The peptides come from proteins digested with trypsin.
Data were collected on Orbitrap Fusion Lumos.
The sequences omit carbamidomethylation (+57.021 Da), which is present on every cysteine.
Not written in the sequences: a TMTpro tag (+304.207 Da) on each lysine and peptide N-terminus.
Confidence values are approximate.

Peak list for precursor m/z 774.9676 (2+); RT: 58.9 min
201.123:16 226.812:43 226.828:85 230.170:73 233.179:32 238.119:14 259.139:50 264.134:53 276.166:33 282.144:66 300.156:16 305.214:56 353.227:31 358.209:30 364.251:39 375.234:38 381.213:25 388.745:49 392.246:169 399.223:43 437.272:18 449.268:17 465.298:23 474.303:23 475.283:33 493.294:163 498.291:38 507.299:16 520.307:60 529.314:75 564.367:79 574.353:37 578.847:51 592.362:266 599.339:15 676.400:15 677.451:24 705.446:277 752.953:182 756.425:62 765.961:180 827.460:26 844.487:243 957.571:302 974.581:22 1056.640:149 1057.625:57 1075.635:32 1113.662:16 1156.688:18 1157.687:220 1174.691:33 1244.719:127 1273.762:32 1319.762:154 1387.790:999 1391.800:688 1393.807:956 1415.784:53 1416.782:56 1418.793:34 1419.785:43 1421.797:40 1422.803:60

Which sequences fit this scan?
STVLAPTTVVTR, confident

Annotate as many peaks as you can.
y2 276.166 | y3 375.234 | y4 474.303 | y6 676.400 | y8 844.487 | y9 957.571 | y10 1056.640 | y11 1157.687 | b1 392.246 | b2 493.294 | b3 592.362 | b4 705.446 | b7 974.581 | b8 1075.635 | b9 1174.691 | b10 1273.762 | y2-17 259.139 | y3-17 358.209 | y7-17 756.425 | y8-17 827.460 | y10-17^2 520.307 | b2-18 475.283 | b3-18 574.353 | b8-18 1057.625 | b9-18 1156.688 | a1 364.251 | a2 465.298 | a3 564.367 | a4 677.451 | precursor-18^2 765.961 | internal PTT-18 282.144 | internal PTT 300.156 | internal PTTV 399.223 | internal PTTVV 498.291 | internal PTTVVT 599.339 | tag ion 305.214